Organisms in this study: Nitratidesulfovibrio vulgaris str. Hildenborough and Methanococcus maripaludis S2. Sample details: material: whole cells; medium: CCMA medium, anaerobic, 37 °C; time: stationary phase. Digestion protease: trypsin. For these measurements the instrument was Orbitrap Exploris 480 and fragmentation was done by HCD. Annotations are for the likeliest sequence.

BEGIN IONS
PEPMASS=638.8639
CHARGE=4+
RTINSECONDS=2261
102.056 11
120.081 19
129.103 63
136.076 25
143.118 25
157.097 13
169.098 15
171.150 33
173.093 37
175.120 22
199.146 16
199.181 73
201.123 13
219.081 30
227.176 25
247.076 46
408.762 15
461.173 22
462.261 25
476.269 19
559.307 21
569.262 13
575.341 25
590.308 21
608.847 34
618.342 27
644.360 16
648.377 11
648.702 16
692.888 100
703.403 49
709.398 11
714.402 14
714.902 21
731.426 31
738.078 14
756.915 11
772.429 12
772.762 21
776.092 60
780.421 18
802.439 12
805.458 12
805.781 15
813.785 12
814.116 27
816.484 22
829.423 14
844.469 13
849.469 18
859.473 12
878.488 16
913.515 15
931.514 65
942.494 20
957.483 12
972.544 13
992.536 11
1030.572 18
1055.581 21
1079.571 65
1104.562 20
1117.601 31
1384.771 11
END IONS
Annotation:
imm. E	102.056
y(1)	175.120
a(2)	199.181
b(2)	227.176
y(7)++	408.762
y(13)+++	462.261
y(4)	476.269
y(10)++	559.307
internal-PAVGED	569.262
y(5)	575.341
y(11)++	608.847
y(12)++	644.360
y(13)++	692.888
b(7)-H2O	709.398
y(21)+++	738.078
y(22)+++	776.092
b(16)-H2O++	802.439
y(23)+++	813.785
y(23)+++ 13C	814.116
y(16)++	849.469
y(17)++	913.515
b(20)-NH3++	1030.572
b(10)	1055.581
y(10)	1117.601
y(13)	1384.771
Putative peptide: LLNSDALKAEIPAVGEDIKVMGLR, probability 99%
Modifications: none
Molecular formula: C112H194N30O35S
Monoisotopic mass: 2551.4044 Da
Intensity explained: 41%
Backbone bonds with an ion: 14 of 23
Source protein: S-adenosylmethionine synthase (mat, P0CW63)
Residues: 186-209
Organism: Methanococcus maripaludis
Precursor neutral mass: 2551.426 Da
Order taken from the database: S4-L7, A9-E10, G15-D17, I18-K19, M21-L23
Probable second peptide in the scan: DMVDIINRFPG (2+, m/z 638.83): y(2) 173.093, b(2) 247.076, b(4) 461.173, y(5) 590.308, b(8) 957.483, b(9) 1104.562